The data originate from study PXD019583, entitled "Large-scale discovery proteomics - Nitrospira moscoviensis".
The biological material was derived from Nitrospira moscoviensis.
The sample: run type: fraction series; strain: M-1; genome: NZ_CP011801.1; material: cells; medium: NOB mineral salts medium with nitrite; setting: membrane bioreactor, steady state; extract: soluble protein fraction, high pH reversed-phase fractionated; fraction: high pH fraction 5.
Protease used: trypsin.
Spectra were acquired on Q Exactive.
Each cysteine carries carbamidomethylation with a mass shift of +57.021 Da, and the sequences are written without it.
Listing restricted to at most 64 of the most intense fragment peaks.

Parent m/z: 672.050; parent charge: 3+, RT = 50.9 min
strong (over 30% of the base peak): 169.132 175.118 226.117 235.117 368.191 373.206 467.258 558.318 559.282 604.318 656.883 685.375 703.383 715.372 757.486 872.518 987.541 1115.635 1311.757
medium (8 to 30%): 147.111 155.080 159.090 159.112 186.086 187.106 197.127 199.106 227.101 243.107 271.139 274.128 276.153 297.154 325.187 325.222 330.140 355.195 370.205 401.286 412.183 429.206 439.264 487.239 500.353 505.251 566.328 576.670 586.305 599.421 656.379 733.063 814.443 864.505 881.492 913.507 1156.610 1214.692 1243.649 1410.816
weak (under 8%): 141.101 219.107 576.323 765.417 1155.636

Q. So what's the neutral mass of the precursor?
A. 2013.128 Da, from (m/z − 1.00728) × 3.

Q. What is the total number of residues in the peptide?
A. It contains 20 residues.

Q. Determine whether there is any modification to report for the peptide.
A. Nope.

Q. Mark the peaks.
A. 175.118 y1 +R, 401.286 y3 +LI, 500.353 y4 +V, 599.421 y5 +V, 757.486 y7 +GT, 872.518 y8 +D, 987.541 y9 +D, 1115.635 y10 +K, 558.318 y10^2, 1214.692 y11 +V, 1311.757 y12 +P, 656.379 y12^2, 1410.816 y13 +V, 235.117 b2 +HP, 505.251 b6, 604.318 b7 +V, 703.383 b8 +V, 274.128 b3-H2O, 487.239 b6-H2O, 586.305 b7-H2O, 685.375 b8-H2O, 881.492 b10-H2O, 576.323 a7, 155.080 PG internal, 169.132 VP-CO internal, 197.127 VP internal, 226.117 PGA internal, 271.139 GAAA internal, 297.154 PGAA internal, 325.222 PVK internal, 368.191 PGAAA internal, 467.258 PGAAAV internal, 656.883 y12^2 iso1

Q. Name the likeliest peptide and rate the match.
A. HPGAAAVVPVKDDGTVVLIR
Confidence: high, 99%
Further peaks fit a co-eluting peptide: VSGGQVVGVWPEK, 2+, precursor 671.36. Ions: 147.111 y1, 187.106 b2, 276.153 y2, 373.206 y3, 429.206 b5, 559.282 y4, 715.372 y6, 814.443 y7, 913.507 y8